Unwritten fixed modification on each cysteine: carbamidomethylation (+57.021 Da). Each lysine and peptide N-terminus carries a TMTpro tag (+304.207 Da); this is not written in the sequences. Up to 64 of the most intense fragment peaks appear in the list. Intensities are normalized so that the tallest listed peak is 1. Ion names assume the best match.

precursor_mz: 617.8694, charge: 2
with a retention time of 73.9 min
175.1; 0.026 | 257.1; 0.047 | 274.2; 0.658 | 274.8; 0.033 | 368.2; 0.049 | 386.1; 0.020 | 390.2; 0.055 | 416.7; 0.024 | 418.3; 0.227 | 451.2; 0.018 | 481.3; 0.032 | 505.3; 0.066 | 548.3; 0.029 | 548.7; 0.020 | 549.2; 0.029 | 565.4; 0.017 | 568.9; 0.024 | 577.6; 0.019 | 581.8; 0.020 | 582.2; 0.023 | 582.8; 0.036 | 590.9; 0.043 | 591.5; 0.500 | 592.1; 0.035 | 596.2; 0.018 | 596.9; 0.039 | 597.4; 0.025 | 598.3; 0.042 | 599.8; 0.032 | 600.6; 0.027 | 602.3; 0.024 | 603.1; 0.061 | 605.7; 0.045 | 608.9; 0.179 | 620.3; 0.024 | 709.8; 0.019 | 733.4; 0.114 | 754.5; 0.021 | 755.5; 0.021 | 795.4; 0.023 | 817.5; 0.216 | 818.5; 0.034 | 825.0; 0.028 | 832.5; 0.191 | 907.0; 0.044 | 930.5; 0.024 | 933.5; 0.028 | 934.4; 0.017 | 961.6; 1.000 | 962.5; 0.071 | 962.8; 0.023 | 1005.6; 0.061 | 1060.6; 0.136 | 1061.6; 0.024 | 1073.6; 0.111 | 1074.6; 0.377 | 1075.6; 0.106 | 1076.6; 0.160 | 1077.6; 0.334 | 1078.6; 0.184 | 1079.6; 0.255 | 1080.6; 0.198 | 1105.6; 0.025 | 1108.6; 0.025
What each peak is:
175.1  y1
257.1  y2-NH3
274.2  y2
390.2  a1
418.3  b1
505.3  b2
597.4  y5-H2O
598.3  y5-NH3
602.3  b3-H2O
608.9  parent-H2O++
620.3  b3
733.4  b4
817.5  y7
818.5  y7 isotope
832.5  b5
933.5  a6
961.6  b6
962.5  b6 isotope
1060.6  b7
1061.6  b7 isotope
Matches: {"ISDLVEVR": "secure"}
Modifications: only the fixed ones; Elemental formula: C48[13C]7H96N12[15N]2O17; Precursor mass error: -0.9 ppm; Explained intensity: 49%; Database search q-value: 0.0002; From protein: Helicase-like (KY5_6034, A0A291QHH6); Protein positions: 34-41; Organism: Streptomyces formicae; Observed mass: 1233.724 Da

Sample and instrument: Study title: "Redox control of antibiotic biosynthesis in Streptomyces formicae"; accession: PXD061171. The sample comes from Streptomyces formicae. Sample details: material: whole-cell biomass; medium: SFM agar; time: 5 days growth. Proteolytic enzyme: trypsin. Run on Orbitrap Eclipse, fragmented with CID. The fragment scans are low resolution (about ±0.5 m/z).